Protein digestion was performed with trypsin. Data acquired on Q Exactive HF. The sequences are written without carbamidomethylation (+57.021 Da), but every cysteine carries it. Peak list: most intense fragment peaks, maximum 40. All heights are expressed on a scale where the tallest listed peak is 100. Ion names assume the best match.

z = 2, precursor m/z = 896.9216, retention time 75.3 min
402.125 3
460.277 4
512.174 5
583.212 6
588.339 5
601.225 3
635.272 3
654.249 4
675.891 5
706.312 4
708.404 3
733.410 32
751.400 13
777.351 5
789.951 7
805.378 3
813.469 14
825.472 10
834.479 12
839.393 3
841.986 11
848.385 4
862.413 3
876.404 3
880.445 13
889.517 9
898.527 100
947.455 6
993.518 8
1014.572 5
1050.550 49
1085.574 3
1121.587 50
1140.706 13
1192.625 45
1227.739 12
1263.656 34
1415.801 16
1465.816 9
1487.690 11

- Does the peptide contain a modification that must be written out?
  No, none to report.

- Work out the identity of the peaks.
  460.277 y4, 588.339 y5, 751.400 y6, 880.445 y7, 993.518 y8, 1050.550 y9, 1121.587 y10, 1192.625 y11, 1263.656 y12, 402.125 b5, 601.225 b7, 512.174 b6-H2O, 583.212 b7-H2O, 654.249 b8-H2O

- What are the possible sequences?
  GGDGDQAAAGLEYQDVVK (99%)